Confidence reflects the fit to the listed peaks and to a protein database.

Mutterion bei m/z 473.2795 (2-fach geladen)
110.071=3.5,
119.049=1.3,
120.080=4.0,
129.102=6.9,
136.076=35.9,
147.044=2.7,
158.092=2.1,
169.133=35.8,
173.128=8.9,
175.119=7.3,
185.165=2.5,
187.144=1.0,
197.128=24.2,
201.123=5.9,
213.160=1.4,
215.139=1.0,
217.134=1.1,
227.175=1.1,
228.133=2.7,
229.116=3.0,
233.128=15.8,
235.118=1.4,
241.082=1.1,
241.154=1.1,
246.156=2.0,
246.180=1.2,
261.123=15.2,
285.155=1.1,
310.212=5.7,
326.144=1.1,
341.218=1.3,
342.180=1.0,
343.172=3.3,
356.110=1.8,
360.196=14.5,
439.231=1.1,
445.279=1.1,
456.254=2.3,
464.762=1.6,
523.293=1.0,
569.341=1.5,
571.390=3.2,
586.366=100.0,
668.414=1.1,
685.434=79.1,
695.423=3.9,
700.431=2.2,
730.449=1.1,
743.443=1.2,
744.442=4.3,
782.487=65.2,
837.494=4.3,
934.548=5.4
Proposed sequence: YPVILNAR
Est. probability: 0.99
Competing matches: none
Chemical formula: C44H72N12O11; Matched intensity: 62%; Bonds covered: 4 of 7; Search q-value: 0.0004; Neutral mass: 944.544 Da; Order not fixed by the main ion series: V3-N6
Peak identities: imm(Y) = 136.076 | y1-NH3 = 158.092 | internal PV-CO = 169.133 | y1 = 175.119 | internal VI-CO = 185.165 | internal PV = 197.128 | internal VI = 213.160 | internal IL = 227.175 | internal LN = 228.133 | a2 = 233.128 | y2 = 246.156 | b2 = 261.123 | internal PVI = 310.212 | internal ILN = 341.218 | b3-H2O = 342.180 | y3-NH3 = 343.172 | y4-NH3 = 456.254 | prec-NH3²⁺ = 464.762 | y5-NH3 = 569.341 | y6-NH3 = 668.414 | y6 = 685.434 | y7 = 782.487

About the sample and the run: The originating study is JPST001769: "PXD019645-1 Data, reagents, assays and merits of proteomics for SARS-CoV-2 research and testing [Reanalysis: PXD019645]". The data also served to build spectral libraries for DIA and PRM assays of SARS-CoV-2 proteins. Proteins were cut into peptides with trypsin. The spectra were recorded on Orbitrap Fusion Lumos.